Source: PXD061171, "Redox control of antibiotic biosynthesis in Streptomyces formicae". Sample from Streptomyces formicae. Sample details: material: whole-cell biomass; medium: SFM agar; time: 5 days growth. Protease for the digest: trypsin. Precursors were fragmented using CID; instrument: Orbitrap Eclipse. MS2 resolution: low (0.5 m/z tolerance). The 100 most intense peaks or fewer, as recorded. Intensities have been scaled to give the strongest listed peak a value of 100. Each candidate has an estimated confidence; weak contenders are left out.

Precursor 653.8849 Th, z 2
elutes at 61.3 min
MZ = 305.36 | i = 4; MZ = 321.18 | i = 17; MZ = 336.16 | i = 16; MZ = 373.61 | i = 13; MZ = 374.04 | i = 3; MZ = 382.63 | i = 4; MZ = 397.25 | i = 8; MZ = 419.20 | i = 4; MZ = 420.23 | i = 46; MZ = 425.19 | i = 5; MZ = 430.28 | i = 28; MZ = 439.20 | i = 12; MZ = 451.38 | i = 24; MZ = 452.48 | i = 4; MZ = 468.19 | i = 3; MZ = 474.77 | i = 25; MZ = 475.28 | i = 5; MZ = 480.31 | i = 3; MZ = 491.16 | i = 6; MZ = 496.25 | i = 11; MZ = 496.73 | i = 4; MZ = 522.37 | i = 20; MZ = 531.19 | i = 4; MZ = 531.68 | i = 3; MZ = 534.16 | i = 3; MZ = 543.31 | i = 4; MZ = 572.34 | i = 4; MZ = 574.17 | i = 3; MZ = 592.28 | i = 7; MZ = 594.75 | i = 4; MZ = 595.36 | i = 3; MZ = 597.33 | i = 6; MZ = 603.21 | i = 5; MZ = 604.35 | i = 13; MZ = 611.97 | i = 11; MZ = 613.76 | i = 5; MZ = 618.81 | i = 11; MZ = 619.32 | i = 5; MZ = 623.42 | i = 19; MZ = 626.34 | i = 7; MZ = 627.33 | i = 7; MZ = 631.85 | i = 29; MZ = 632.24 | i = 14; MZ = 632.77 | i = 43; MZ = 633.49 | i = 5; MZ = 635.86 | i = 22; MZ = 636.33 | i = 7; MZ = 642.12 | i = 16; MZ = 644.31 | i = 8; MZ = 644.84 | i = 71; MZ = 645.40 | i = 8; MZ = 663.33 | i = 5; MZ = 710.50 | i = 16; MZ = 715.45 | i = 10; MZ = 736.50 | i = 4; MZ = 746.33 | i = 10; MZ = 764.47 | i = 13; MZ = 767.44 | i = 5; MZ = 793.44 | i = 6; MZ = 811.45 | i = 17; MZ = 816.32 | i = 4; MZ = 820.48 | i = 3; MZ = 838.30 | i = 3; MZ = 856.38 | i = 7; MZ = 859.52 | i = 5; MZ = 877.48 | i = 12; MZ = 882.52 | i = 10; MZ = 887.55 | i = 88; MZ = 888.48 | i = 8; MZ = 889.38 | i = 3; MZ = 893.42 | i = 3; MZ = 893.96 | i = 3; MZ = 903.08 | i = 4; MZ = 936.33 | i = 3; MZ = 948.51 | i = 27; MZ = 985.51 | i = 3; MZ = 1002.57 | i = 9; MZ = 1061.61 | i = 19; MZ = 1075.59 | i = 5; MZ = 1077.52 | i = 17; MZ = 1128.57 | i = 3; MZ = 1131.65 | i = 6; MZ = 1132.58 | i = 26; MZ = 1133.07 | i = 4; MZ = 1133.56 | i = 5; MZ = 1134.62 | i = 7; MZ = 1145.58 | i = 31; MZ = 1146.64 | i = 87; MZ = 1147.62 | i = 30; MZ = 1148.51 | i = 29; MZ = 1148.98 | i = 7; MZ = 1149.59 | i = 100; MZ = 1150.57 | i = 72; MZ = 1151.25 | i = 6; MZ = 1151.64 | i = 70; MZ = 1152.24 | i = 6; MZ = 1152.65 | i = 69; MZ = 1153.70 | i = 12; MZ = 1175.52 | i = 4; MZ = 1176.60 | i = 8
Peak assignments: 430.28 y4, 543.31 y5, 644.31 y6, 715.45 y7, 887.55 y9, 420.23 b1, 592.28 b3, 663.33 b4, 764.47 b5, 877.48 b6, 948.51 b7, 1061.61 b8, 1132.58 b9, 626.34 y6-18, 746.33 b5-18, 859.52 b6-18, 644.84 precursor-18^2+, 888.48 y9 isotope
Likeliest peptide: [+304.2071]-DATATLALAR, secure
Chemical formula: C50[13C]7H100N14[15N]2O18
Calculated monoisotopic mass: 1305.7577 Da
Bond coverage: 8 of 9
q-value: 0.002
Neutral mass: 1305.755 Da